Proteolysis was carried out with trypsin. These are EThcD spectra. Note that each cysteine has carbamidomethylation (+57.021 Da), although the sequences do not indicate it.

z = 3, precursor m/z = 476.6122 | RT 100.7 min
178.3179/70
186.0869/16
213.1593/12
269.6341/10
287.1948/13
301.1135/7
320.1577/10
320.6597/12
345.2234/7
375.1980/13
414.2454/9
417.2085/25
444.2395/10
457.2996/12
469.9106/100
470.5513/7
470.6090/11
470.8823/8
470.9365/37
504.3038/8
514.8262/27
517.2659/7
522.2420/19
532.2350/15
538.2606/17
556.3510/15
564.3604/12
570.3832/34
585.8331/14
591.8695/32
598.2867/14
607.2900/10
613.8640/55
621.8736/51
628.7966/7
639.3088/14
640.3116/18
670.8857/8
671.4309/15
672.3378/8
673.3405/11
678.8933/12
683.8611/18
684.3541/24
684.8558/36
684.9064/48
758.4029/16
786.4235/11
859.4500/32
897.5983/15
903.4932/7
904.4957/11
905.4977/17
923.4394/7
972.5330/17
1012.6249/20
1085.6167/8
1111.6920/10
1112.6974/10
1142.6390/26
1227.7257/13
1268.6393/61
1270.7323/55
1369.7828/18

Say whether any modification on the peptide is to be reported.
No, nothing to report.

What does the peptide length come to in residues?
13 residues.

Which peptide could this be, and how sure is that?
1. ANDVDLLTILGKR (very strong)

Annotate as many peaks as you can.
1270.7323 c12, 613.8640 z11²⁺, 621.8736 y11²⁺, 470.9365 prec-NH3³⁺, 570.3832 z5, 859.4500 c8, 514.8262 y9²⁺, 1142.6390 c11, 417.2085 c4, 1012.6249 z9, 972.5330 c9, 758.4029 c7, 186.0869 b2, 671.4309 z6, 556.3510 z10²⁺, 532.2350 c5, 897.5983 z8, 287.1948 z2, 1227.7257 z11+H, 678.8933 y12²⁺, 564.3604 y10²⁺, 457.2996 z4, 470.6090 prec-H2O³⁺, 1112.6974 z10+H, 1111.6920 z10, 670.8857 z12²⁺, 1085.6167 c10, 301.1135 b3, 345.2234 z3+H
Probable second peptide in the scan: LVLCDALTYAER/3 at m/z 475.25, with 213.1593 b2, 375.1980 y3, 538.2606 y4, 639.3088 y5, 672.3378 b6